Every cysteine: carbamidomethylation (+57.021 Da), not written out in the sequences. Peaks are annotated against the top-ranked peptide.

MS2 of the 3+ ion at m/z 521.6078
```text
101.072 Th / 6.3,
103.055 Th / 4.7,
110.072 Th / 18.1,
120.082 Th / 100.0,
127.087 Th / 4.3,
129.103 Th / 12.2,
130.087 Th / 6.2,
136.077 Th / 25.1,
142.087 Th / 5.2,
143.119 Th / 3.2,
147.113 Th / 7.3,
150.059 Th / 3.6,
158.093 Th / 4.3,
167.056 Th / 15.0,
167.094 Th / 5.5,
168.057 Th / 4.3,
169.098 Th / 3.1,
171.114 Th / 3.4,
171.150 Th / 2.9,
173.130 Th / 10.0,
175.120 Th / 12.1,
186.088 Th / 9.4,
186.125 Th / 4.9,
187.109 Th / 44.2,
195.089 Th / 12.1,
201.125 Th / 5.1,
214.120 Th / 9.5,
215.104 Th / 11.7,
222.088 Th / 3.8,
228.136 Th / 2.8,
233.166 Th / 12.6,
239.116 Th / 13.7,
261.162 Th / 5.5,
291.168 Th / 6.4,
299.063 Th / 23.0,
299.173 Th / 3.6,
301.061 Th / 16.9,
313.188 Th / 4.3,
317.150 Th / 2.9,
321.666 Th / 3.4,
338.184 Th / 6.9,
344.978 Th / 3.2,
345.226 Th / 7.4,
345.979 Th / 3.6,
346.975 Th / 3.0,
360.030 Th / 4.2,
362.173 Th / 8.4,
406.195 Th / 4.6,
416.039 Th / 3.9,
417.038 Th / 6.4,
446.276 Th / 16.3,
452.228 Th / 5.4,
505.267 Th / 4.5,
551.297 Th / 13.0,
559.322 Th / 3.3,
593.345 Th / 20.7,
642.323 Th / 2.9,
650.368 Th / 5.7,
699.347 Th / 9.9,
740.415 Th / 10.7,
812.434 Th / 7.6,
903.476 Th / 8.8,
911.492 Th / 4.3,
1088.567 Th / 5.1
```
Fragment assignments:
y1 +R: 175.120
y3 +GL: 345.226
y4 +T: 446.276
y5 +F: 593.345
y6 +F: 740.415
y7 +Y: 903.476
y9 +GQ: 1088.567
b2 +DV: 215.104
b3 +F: 362.173
y1-NH3: 158.093
b6-H2O: 642.323
a2: 187.109
int LG-CO: 143.119
int LG: 171.114
int GQ: 186.088
int FL-CO: 233.166
int FL: 261.162
int LGQ: 299.173
Q immonium: 101.072
F immonium: 120.082
Y immonium: 136.077
Peptide: DVFLGQYFFTGLR [99%]
Molecular formula: C76H107N17O19 | Calculated mass: 1561.7929 Da | Precursor mass error: +5.5 ppm | Explained intensity: 52% | Bond coverage: 9 of 12 | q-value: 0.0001 | Protein match: Translocase of outer membrane 40 kDa subunit (TOM40, Q5AH14) | Location: 77-89 | Species: Candida albicans | Observed mass: 1561.802 Da
Apparently also in the isolation window: THVNVVVIGHVDSGK (3+), giving y1 147.113, b2 239.116, y3 291.168, b3 338.184, y4 406.195, b4 452.228, y5 505.267, b5 551.297, b6 650.368, y7 699.347, y8 812.434

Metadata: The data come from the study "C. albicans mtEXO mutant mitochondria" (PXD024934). organism=Candida albicans. Experimental condition: material: isolated mitochondria; extract: FASP trypsin digest. Digestion of the proteins employed trypsin. The spectra come from LTQ Orbitrap Elite, and fragmentation was by HCD.